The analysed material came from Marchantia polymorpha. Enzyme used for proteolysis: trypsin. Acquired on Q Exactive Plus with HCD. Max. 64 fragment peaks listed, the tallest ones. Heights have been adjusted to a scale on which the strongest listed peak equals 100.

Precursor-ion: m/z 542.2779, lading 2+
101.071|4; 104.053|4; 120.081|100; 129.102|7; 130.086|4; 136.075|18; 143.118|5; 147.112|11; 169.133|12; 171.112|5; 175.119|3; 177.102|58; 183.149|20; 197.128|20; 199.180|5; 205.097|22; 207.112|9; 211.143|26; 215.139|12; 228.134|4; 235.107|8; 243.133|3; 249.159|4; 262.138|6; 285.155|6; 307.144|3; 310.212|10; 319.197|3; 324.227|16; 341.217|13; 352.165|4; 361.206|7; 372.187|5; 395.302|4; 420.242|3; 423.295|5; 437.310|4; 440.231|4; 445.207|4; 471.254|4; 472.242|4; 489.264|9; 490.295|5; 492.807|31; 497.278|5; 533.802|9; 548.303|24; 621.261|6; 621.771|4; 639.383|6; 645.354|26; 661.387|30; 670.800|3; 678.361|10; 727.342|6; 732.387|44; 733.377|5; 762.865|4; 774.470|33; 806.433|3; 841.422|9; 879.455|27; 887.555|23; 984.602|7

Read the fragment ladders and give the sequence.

The precursor at m/z 542.2779, charge 2+, has a neutral mass of 1082.541 Da.

y ions in order from the C-terminus, measured from water plus a proton (19.018):
y1 147.112: +128.094 = K
y2 262.138: +115.026 = D
y3 361.206: +99.068 = V
y4 489.264: +128.058 = Q
y ion 645.354: +156.090 = a gap (could be R, or G + V, in either order)
y ion 732.387: +87.033 = S
y ion 879.455: +147.068 = F
From the last y ion to the whole peptide (MH+): 204.09 = a gap (could be F + G, in either order)

Take a proton (1.007) as the start and read the b series from the N-terminus:
b2 205.097: +204.090 = a gap (could be F + G, in either order)
b3 352.165: +147.068 = F

Together the steps give [204.090 Da]FS[156.090 Da]QVDK, with each open stretch written as its mass.

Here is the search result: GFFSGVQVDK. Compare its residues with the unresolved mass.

204.090 = GF (calculated 204.090)
156.090 = GV (calculated 156.090)
The whole peptide comes to 1082.540 Da, against 1082.541 measured.

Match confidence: high
Peaks accounted for: 120.081 = imm F | 177.102 = a2 | 732.387 = y7 | 879.455 = y8 | 645.354 = y6 | 205.097 = b2 | 147.112 = y1 | 489.264 = y4 | 207.112 = internal FS-28 | 235.107 = internal FS | 129.102 = y1-18 | 361.206 = y3 | 262.138 = y2 | 285.155 = internal GVQ | 372.187 = internal SGVQ | 130.086 = y1-17 | 101.071 = imm Q | 471.254 = y4-18 | 440.231 = y8^2 | 472.242 = y4-17 | 228.134 = internal VQ | 352.165 = b3